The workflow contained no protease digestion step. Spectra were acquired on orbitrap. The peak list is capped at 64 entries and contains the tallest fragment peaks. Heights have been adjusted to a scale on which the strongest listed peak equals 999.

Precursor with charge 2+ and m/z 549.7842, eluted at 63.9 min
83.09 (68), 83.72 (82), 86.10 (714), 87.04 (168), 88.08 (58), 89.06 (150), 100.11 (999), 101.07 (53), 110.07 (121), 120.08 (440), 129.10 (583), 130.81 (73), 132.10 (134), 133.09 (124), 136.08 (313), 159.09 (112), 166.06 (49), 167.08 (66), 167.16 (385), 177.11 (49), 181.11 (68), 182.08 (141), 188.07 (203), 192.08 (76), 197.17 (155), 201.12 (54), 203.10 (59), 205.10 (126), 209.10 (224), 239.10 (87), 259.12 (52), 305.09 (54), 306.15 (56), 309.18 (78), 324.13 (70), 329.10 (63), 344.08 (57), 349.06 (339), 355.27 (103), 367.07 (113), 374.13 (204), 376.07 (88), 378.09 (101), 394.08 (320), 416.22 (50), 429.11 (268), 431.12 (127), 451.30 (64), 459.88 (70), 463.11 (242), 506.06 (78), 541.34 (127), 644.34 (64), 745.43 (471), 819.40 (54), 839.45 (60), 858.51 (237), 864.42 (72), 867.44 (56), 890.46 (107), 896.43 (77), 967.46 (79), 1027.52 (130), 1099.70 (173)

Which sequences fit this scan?
AHDLTKWDL
Certainty: good
Other possibilities: none

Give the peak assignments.
| m/z | ion |
|---|---|
| 86.10 | immonium L/I |
| 110.07 | immonium H |
| 132.10 | y_1 |
| 159.09 | immonium W |
| 181.11 | a_2 |
| 209.10 | b_2 |
| 324.13 | b_3 |
| 644.34 | y_5-H2O |
| 890.46 | y_7 |
| 967.46 | b_8 |
| 1027.52 | y_8 |